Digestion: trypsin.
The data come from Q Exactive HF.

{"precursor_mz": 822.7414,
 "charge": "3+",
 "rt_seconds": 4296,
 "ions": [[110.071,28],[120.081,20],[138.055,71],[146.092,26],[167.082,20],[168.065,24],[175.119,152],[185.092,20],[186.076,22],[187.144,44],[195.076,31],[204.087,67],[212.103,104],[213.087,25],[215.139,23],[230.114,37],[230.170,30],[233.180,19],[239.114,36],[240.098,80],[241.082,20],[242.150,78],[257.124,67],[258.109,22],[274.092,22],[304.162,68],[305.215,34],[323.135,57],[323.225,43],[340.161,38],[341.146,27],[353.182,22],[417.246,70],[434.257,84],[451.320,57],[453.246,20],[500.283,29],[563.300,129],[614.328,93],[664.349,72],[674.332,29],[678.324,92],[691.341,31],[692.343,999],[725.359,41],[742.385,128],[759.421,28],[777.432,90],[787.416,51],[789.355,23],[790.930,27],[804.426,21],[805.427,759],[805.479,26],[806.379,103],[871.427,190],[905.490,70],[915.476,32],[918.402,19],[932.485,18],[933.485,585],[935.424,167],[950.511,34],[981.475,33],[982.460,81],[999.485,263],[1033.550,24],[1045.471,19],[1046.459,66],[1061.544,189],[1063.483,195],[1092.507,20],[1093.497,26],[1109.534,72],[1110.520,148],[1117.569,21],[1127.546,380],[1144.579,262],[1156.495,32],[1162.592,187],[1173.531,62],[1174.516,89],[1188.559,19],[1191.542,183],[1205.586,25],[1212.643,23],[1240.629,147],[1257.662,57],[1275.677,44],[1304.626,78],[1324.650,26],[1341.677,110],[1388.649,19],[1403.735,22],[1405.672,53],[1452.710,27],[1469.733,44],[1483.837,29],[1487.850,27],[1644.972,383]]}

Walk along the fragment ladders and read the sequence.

The neutral mass of the precursor (m/z 822.7414, 3+) is 2465.202 Da.

y ladder as read from the C-terminus, with water plus a proton (19.018) as the base:
y1 175.119: +156.101 = R
y2 304.162: +129.043 = E
y3 417.246: +113.084 = L/I
y5 678.324: +261.078 = maybe C(+57.02) + T, or M(+15.99) + N; order not shown
y6 806.379: +128.055 = Q
y7 935.424: +129.045 = E
y8 1063.483: +128.059 = Q
y9 1191.542: +128.059 = Q
y10 1304.626: +113.084 = L/I
y11 1405.672: +101.046 = T
Whole peptide (MH+) minus the last y ion: 1060.54 = a gap, left open

b series, reading in from the N-terminus, initial value a proton (1.007):
b1 434.257: +433.250 = E with the terminal +304.21
b2 563.300: +129.043 = E
b3 692.343: +129.043 = E
b4 805.427: +113.084 = L/I
b5 933.485: +128.058 = Q
b6 1061.544: +128.059 = Q
b7 1162.592: +101.048 = T
b8 1275.677: +113.085 = L/I
b9 1403.735: +128.058 = Q

Together the steps give [TMTpro]-EEELQQTLQQEQ(261.078 Da)LER, with each open stretch written as its mass. L stands for leucine or isoleucine, which have the same mass.

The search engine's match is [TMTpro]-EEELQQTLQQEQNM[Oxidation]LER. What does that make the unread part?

261.078 Da is NM[Oxidation], whose residues add up to 261.078.
Calculated mass 2465.203 Da; observed 2465.202 Da.

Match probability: 0.99
Peak annotations: {"692.343": "b3", "805.427": "b4", "933.485": "b5", "1127.546": "y9-CH4SO", "999.485": "y8-CH4SO", "1144.579": "b7-H2O", "1063.483": "y8", "871.427": "y7-CH4SO", "1061.544": "b6", "1162.592": "b7", "1191.542": "y9", "935.424": "y7", "175.119": "y1", "1240.629": "y10-CH4SO", "563.300": "b2", "742.385": "y6-CH4SO", "1341.677": "y11-CH4SO", "212.103": "int(QT-H2O)", "806.379": "y6", "614.328": "y5-CH4SO", "678.324": "y5", "777.432": "a4", "1174.516": "y9-NH3", "434.257": "b1", "240.098": "int(QE-H2O)", "1304.626": "y10", "242.150": "int(LQ)", "664.349": "a3", "417.246": "y3", "905.490": "a5", "304.162": "y2", "257.124": "int(QQ)", "1046.459": "y8-NH3", "1173.531": "y9-H2O", "1257.662": "b8-H2O", "1405.672": "y11", "787.416": "b4-H2O", "187.144": "int(TL-CO)", "1275.677": "b8", "1469.733": "y12-CH4SO", "230.114": "int(QT)", "305.215": "intact tag", "915.476": "b5-H2O", "674.332": "b3-H2O", "500.283": "y4-CH4SO", "1033.550": "a6", "215.139": "int(TL)", "789.355": "y6-NH3", "258.109": "int(QE)", "1403.735": "b9", "918.402": "y7-NH3", "1045.471": "y8-H2O", "1388.649": "y11-NH3"}